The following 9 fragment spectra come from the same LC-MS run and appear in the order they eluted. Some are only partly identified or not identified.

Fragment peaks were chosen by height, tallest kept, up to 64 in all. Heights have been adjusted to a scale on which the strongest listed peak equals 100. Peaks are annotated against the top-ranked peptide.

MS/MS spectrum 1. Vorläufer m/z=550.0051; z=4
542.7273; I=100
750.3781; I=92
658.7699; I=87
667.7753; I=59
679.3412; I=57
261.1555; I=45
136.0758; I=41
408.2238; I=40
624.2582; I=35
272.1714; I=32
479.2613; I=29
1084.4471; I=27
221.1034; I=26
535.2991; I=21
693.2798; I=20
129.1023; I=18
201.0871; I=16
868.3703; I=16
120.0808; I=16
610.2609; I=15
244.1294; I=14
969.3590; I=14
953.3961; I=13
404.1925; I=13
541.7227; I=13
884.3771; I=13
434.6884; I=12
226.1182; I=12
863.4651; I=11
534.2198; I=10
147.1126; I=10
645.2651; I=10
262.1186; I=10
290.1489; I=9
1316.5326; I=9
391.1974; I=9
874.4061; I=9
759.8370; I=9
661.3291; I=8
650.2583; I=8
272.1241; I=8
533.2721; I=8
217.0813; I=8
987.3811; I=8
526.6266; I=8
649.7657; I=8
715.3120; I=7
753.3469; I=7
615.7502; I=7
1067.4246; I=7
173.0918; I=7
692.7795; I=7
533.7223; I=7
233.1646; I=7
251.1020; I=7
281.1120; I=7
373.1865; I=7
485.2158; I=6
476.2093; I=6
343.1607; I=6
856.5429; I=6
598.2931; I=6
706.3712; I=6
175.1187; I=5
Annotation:
m/z 120.0808: imm(F)
m/z 129.1023: y1-H2O+
m/z 136.0758: imm(Y)
m/z 147.1126: y1+
m/z 173.0918: internal AE-CO
m/z 201.0871: internal AE
m/z 217.0813: internal DT
m/z 226.1182: b2-NH3+
m/z 244.1294: y2-NH3+
m/z 251.1020: internal YS
m/z 261.1555: y2+
m/z 262.1186: internal FN
m/z 272.1241: internal AEA
m/z 290.1489: internal AAF
m/z 343.1607: internal AEAA
m/z 391.1974: y3-NH3+
m/z 404.1925: internal AAFN
m/z 408.2238: y3+
m/z 434.6884: b7++
m/z 476.2093: b8-H2O++
m/z 479.2613: y4+
m/z 485.2158: b8++
m/z 533.2721: y5-NH3+
m/z 533.7223: b9-H2O++
m/z 534.2198: b9-NH3++
m/z 542.7273: b9++
m/z 615.7502: b10-NH3++
m/z 624.2582: b10++
m/z 658.7699: b11-H2O++
m/z 661.3291: y6-H2O+
m/z 667.7753: b11++
m/z 679.3412: y6+
m/z 715.3120: b12-H2O++
m/z 750.3781: y7+
m/z 753.3469: b6+
m/z 759.8370: b13++
m/z 863.4651: y8+
m/z 868.3703: b7+
m/z 1067.4246: b9-NH3+
m/z 1084.4471: b9+
m/z 1316.5326: b11-H2O+
Match: NKH[+57.0215]MNADTDYSIAEAAFNK
P(correct): 30%
Competing matches: NK[+57.0215]HMNADTDYSIAEAAFNK - 15%; NKHM[+57.0215]NADTDYSIAEAAFNK - 15%; [+57.0215]-NKHMNADTDYSIAEAAFNK - 10%
Precursor neutral mass: 2195.991 Da

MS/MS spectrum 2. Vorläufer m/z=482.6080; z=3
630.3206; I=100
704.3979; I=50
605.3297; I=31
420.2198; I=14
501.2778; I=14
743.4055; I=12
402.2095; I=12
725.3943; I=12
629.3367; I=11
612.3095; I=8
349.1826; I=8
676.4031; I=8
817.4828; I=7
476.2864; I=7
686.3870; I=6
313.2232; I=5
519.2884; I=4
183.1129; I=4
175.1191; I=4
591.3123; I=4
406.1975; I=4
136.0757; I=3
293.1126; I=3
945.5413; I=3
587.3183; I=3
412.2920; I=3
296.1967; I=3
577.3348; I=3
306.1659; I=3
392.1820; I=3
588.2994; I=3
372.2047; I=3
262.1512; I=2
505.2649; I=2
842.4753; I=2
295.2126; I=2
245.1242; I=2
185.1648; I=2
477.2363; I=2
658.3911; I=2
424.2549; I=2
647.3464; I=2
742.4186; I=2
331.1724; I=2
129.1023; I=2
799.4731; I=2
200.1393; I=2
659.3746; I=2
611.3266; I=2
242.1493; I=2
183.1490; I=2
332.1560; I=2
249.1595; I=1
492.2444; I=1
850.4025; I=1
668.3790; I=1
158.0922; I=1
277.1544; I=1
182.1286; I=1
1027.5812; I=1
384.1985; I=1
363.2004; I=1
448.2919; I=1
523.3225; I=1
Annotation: none
Match: unassigned
Precursor neutral mass: 1444.802 Da

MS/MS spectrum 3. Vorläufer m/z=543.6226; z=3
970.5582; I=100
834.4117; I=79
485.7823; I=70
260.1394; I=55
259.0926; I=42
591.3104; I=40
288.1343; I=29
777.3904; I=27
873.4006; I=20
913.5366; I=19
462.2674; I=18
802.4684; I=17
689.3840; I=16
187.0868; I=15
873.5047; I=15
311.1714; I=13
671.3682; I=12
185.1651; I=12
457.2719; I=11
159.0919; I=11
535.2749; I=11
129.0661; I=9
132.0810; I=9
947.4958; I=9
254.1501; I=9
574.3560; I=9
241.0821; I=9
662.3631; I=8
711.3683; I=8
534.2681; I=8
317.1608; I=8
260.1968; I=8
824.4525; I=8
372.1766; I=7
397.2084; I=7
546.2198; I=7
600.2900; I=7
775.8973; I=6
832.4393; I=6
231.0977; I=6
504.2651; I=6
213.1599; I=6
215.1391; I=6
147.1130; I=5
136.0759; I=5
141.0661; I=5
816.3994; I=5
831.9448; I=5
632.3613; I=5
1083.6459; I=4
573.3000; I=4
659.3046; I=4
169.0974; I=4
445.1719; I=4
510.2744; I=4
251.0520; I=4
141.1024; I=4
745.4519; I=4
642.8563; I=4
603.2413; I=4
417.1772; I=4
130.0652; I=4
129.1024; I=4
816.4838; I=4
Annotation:
m/z 129.1024: y1-H2O+
m/z 141.1024: internal PA-CO
m/z 147.1130: y1+
m/z 159.0919: imm(W)
m/z 169.0974: internal PA
m/z 231.0977: internal EE-CO
m/z 241.0821: internal EE-H2O
m/z 259.0926: internal EE
m/z 260.1394: a2+
m/z 260.1968: y2+
m/z 288.1343: b2+
m/z 372.1766: internal EEI
m/z 397.2084: internal PALD
m/z 417.1772: b3+
m/z 445.1719: internal WEE
m/z 485.7823: y8++
m/z 546.2198: b4+
m/z 574.3560: y4+
m/z 659.3046: b5+
m/z 662.3631: y11-H2O++
m/z 671.3682: y11++
m/z 689.3840: y5+
m/z 711.3683: internal PALDK[+57.0215]E
m/z 802.4684: y6+
m/z 873.5047: y7+
m/z 970.5582: y8+
m/z 1083.6459: y9+
Match: TWEEIPALDK[+57.0215]ELK
P(correct): 55%
Competing matches: TWEEIPALDKE[+57.0215]LK - 20%
Precursor neutral mass: 1627.846 Da

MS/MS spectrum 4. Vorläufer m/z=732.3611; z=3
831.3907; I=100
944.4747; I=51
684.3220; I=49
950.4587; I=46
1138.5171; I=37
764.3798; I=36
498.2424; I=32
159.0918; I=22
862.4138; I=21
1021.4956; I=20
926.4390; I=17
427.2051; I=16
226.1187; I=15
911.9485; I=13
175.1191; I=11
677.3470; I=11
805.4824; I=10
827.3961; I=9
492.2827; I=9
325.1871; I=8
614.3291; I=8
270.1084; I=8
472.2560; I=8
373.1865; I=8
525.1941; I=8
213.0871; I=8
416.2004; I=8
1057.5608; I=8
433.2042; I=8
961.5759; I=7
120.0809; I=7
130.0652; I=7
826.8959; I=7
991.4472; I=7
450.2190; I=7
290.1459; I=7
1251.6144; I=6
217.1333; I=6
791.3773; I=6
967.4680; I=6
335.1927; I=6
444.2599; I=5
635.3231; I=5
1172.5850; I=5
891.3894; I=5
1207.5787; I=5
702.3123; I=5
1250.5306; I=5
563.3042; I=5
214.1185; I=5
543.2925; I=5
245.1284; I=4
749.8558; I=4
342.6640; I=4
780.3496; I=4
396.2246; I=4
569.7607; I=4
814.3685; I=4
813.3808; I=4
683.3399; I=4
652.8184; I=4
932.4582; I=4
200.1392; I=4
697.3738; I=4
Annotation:
m/z 120.0809: imm(F)
m/z 159.0918: imm(W)
m/z 175.1191: y1+
m/z 213.0871: internal PD
m/z 217.1333: a2+
m/z 226.1187: internal PQ
m/z 245.1284: b2+
m/z 270.1084: internal DGP
m/z 290.1459: y2+
m/z 325.1871: internal PQV
m/z 342.6640: y5++
m/z 373.1865: b3+
m/z 396.2246: internal PQVA
m/z 416.2004: y6++
m/z 427.2051: y3+
m/z 444.2599: a4+
m/z 472.2560: b4+
m/z 498.2424: y4+
m/z 543.2925: b5+
m/z 614.3291: b6+
m/z 635.3231: y10++
m/z 683.3399: y19+++
m/z 684.3220: y5+
m/z 697.3738: b7+
m/z 749.8558: y13++
m/z 791.3773: y14++
m/z 813.3808: y6-H2O+
m/z 814.3685: y6-NH3+
m/z 826.8959: y15++
m/z 827.3961: y15++ iso1
m/z 831.3907: y6+
m/z 862.4138: y16++
m/z 911.9485: y17++
m/z 926.4390: b10+
m/z 944.4747: y7+
m/z 967.4680: y18-NH3++
m/z 1057.5608: y8+
m/z 1138.5171: b12+
m/z 1172.5850: y9+
Match: FPQVAAT[-18.0106]GDGPDIIFWAHDR
P(correct): 80%
Competing matches: FPQVAATGD[-18.0106]GPDIIFWAHDR - 10%
Protein: Maltose/maltodextrin-binding periplasmic protein (malE, P0AEX9)
Precursor neutral mass: 2194.061 Da

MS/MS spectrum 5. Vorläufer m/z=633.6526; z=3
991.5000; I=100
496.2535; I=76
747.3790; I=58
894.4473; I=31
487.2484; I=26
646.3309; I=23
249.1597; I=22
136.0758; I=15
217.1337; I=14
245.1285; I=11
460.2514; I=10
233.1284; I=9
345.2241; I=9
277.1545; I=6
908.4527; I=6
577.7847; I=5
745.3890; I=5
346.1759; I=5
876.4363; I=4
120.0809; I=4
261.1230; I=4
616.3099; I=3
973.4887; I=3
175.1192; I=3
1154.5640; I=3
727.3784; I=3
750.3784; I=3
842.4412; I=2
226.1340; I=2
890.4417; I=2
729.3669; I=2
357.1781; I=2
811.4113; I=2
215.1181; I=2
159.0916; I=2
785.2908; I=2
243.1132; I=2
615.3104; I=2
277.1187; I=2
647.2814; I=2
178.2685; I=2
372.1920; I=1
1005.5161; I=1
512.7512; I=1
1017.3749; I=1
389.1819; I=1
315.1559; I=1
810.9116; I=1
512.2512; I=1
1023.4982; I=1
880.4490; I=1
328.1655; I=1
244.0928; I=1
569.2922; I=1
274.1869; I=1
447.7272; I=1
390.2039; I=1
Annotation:
m/z 120.0809: imm(F)
m/z 136.0758: imm(Y)
m/z 159.0916: imm(W)
m/z 175.1192: y1+
m/z 217.1337: internal PF-CO
m/z 233.1284: a2+
m/z 243.1132: b2-H2O+
m/z 244.0928: internal QD
m/z 245.1285: internal PF
m/z 249.1597: internal LY-CO
m/z 261.1230: b2+
m/z 274.1869: y2+
m/z 277.1545: internal LY
m/z 315.1559: y5-NH3++
m/z 328.1655: internal PFT-H2O
m/z 345.2241: y3+
m/z 346.1759: internal PFT
m/z 389.1819: b3+
m/z 447.7272: y7++
m/z 460.2514: y4+
m/z 487.2484: y8-H2O++
m/z 496.2535: y8++
m/z 577.7847: y9++
m/z 646.3309: y5+
m/z 647.2814: internal PFTWD
m/z 727.3784: b6-H2O+
m/z 729.3669: y6-H2O+
m/z 745.3890: b6+
m/z 747.3790: y6+
m/z 810.9116: y13-H2O++
m/z 811.4113: y13-NH3++
m/z 876.4363: y7-H2O+
m/z 890.4417: b7-H2O+
m/z 894.4473: y7+
m/z 908.4527: b7+
m/z 973.4887: y8-H2O+
m/z 991.5000: y8+
m/z 1154.5640: y9+
Match: [+42.0106]-AFQDKLYPFTWDAVR
P(correct): 90%
Error: -0.2 ppm
Backbone bonds with an ion: 11 of 14
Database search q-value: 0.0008
Protein: Maltose/maltodextrin-binding periplasmic protein (malE, P0AEX9)
Precursor neutral mass: 1897.936 Da

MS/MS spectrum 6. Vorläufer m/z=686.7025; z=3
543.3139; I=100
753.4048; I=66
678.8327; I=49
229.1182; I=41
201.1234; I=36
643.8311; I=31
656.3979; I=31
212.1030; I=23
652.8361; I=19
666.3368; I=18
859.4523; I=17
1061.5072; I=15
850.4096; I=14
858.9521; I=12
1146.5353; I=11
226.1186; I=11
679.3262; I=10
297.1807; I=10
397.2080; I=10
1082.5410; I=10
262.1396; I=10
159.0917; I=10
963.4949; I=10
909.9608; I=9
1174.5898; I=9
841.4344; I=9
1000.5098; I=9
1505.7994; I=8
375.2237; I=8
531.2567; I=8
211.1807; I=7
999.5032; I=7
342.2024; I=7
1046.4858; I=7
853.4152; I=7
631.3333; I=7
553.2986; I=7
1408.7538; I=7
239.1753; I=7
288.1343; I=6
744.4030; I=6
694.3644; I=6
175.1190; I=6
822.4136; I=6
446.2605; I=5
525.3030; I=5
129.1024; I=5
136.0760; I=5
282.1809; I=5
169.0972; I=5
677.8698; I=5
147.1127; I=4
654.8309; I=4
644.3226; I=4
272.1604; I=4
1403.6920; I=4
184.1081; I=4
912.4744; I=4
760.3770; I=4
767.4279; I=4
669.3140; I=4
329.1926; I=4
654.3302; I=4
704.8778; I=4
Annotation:
m/z 129.1024: y1-H2O+
m/z 147.1127: y1+
m/z 159.0917: imm(W)
m/z 169.0972: internal PA
m/z 184.1081: internal PN-CO
m/z 201.1234: a2+
m/z 212.1030: internal PN
m/z 229.1182: b2+
m/z 262.1396: y2+
m/z 272.1604: y5++
m/z 282.1809: internal IPA
m/z 288.1343: internal TW
m/z 342.2024: b3+
m/z 375.2237: y3+
m/z 397.2080: internal PALD
m/z 446.2605: y4+
m/z 525.3030: y5-H2O+
m/z 543.3139: y5+
m/z 553.2986: b5+
m/z 656.3979: y6+
m/z 704.8778: y12++
m/z 744.4030: y13-H2O++
m/z 753.4048: y13++
m/z 767.4279: y7+
m/z 858.9521: y15++
m/z 859.4523: y15++ iso1
m/z 1408.7538: y12+
m/z 1505.7994: y13+
Match: DLLPNPPKTWEE[-18.0106]IPALDK
P(correct): 65%
Competing matches: DLLPNPPKTWE[-18.0106]EIPALDK - 20%
Protein: Maltose/maltodextrin-binding periplasmic protein (malE, P0AEX9)
Precursor neutral mass: 2057.086 Da

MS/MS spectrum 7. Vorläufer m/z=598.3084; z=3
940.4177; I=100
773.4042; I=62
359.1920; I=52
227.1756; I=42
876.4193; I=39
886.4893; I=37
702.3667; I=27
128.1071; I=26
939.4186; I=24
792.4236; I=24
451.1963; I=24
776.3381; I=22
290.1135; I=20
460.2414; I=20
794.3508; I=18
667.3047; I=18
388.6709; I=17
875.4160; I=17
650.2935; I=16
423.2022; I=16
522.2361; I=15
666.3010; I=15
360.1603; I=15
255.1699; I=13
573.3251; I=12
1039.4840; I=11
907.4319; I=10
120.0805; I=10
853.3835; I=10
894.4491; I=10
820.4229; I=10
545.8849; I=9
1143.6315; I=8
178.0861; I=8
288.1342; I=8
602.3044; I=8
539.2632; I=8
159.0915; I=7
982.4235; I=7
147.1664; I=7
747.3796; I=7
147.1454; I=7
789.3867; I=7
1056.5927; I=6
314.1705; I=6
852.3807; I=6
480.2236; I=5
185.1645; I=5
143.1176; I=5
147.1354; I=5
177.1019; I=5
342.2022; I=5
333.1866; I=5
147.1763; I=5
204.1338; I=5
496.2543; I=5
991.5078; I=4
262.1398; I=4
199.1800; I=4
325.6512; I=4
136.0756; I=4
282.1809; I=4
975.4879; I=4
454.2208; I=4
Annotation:
m/z 120.0805: imm(F)
m/z 136.0756: imm(Y)
m/z 262.1398: y2+
m/z 288.1342: b3+
m/z 314.1705: internal LAE
m/z 359.1920: y3+
m/z 423.2022: a4+
m/z 451.1963: b4+
m/z 460.2414: y4+
m/z 522.2361: b5+
m/z 573.3251: y5+
m/z 650.2935: b6+
m/z 702.3667: y6+
m/z 773.4042: y7+
m/z 776.3381: b8-H2O+
m/z 794.3508: b8+
m/z 886.4893: y8+
m/z 907.4319: b9+
m/z 1056.5927: y10+
m/z 1143.6315: y11+
Match: [+26.0157]-FGGYAQSGLLAEITPDK
P(correct): 85%
Error: -0.5 ppm
Backbone bonds with an ion: 13 of 16
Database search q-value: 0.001
Protein: Maltose/maltodextrin-binding periplasmic protein (malE, P0AEX9)
Precursor neutral mass: 1791.903 Da

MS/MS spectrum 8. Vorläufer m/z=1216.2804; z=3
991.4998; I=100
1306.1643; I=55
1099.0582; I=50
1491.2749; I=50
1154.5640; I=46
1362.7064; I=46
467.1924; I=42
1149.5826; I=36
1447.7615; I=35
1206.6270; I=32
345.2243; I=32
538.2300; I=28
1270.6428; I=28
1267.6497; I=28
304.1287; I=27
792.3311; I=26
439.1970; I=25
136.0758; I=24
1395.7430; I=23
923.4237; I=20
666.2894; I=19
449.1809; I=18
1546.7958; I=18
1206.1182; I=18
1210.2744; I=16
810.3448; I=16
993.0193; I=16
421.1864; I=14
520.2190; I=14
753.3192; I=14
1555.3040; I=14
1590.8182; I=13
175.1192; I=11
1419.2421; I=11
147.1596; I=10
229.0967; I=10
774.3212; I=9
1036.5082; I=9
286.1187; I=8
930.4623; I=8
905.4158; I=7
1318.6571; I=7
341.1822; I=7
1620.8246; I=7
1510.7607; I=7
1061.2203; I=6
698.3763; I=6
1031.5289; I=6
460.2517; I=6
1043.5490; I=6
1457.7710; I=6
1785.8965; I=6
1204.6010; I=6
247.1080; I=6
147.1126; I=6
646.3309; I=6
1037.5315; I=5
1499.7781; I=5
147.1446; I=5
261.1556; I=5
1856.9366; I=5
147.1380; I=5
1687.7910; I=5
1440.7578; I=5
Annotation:
m/z 136.0758: imm(Y)
m/z 175.1192: y1+
m/z 229.0967: b2-H2O+
m/z 247.1080: b2+
m/z 286.1187: b3-H2O+
m/z 304.1287: b3+
m/z 341.1822: internal PDK
m/z 345.2243: y3+
m/z 439.1970: a4+
m/z 449.1809: b4-H2O+
m/z 460.2517: y4+
m/z 467.1924: b4+
m/z 520.2190: b5-H2O+
m/z 538.2300: b5+
m/z 646.3309: y5+
m/z 666.2894: b6+
m/z 698.3763: y11++
m/z 753.3192: b7+
m/z 792.3311: b8-H2O+
m/z 810.3448: b8+
m/z 905.4158: b9-H2O+
m/z 923.4237: b9+
m/z 991.4998: y8+
m/z 993.0193: y16++
m/z 1036.5082: b10+
m/z 1099.0582: y18++
m/z 1149.5826: y19++
m/z 1154.5640: y9+
m/z 1206.1182: y20++
m/z 1206.6270: y20++ iso1
m/z 1210.2744: prec-H2O+++
m/z 1267.6497: y10+
m/z 1270.6428: y21++
m/z 1306.1643: y22++
m/z 1362.7064: y23++
m/z 1395.7430: y11+
m/z 1419.2421: y24++
m/z 1447.7615: y25++
m/z 1491.2749: y26++
m/z 1510.7607: y12+
m/z 1546.7958: y27-NH3++
m/z 1555.3040: y27++
m/z 1590.8182: y28++
m/z 1620.8246: y13-H2O+
m/z 1785.8965: y14+
m/z 1856.9366: y15+
Match: [+42.0106]-FGGYAQSGLLAEITPDKAFQDKLYPFTWDAVR
P(correct): 85%
Error: +1.4 ppm
Backbone bonds with an ion: 25 of 31
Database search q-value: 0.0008
Protein: Maltose/maltodextrin-binding periplasmic protein (malE, P0AEX9)
Precursor neutral mass: 3645.819 Da

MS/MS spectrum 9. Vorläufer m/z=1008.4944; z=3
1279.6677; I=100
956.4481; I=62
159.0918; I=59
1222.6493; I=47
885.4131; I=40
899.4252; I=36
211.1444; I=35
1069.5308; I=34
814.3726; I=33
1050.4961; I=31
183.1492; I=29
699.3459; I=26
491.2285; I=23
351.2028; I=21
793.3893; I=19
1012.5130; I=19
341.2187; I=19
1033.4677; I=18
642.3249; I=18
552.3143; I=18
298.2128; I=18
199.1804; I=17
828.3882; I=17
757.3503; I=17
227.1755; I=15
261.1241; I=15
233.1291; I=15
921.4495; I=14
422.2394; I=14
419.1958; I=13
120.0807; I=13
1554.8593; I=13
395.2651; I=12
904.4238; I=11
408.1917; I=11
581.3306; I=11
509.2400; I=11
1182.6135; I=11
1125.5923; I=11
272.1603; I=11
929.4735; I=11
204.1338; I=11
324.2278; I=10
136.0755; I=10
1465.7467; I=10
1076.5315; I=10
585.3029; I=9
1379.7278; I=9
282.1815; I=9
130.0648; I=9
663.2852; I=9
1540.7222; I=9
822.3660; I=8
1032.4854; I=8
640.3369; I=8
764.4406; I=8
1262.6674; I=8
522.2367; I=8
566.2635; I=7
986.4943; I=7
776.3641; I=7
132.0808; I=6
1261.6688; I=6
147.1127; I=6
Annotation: none
Match: no peptide assigned
Precursor neutral mass: 3022.461 Da

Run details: The specimen is from Homo sapiens. The sample: material: recombinant DNMT3A1 (1-427) in complex with H3Kc36me2 nucleosomes; treatment: EDC/sulfo-NHS cross-linking; extract: gel bands above DNMT3A1 1-427, tryptic digest. The enzyme used for digestion was trypsin. Run on Orbitrap Fusion Lumos.